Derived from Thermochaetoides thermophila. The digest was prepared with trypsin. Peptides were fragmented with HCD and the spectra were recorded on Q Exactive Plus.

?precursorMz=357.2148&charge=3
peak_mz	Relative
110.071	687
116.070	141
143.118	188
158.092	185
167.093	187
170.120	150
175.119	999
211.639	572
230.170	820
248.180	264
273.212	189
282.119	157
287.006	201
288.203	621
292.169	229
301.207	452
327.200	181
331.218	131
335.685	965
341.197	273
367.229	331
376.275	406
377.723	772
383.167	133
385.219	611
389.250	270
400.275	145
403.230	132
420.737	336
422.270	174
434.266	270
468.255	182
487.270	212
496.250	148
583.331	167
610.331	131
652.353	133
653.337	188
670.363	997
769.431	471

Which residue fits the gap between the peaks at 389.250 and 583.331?
Gap: 194.081 | Match: histidine (H) with carbamidomethylation | Residue mass: 194.080

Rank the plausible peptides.
[TMT6plex]-AVSH[Carbamidomethyl]TIR
Match confidence: 0.90
Next best: none in contention

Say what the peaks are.
175.12	y1
670.36	y5
335.69	y5++
230.17	whole tag
110.07	Imm-H
288.20	y2
385.22	y6++
769.43	y6
301.21	b1
341.20	b4++
389.25	y3
292.17	y4++
273.21	a1
653.34	y5-NH3
158.09	y1-NH3
583.33	y4
282.12	int. SH[Carbamidomethyl]
496.25	int. SH[Carbamidomethyl]TI
400.28	b2
383.17	int. SH[Carbamidomethyl]T
652.35	y5-H2O

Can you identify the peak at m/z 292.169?
The ion y4++ gives the peak at m/z 292.169; it corresponds to the last 4 residues (HTIR), charge 2+.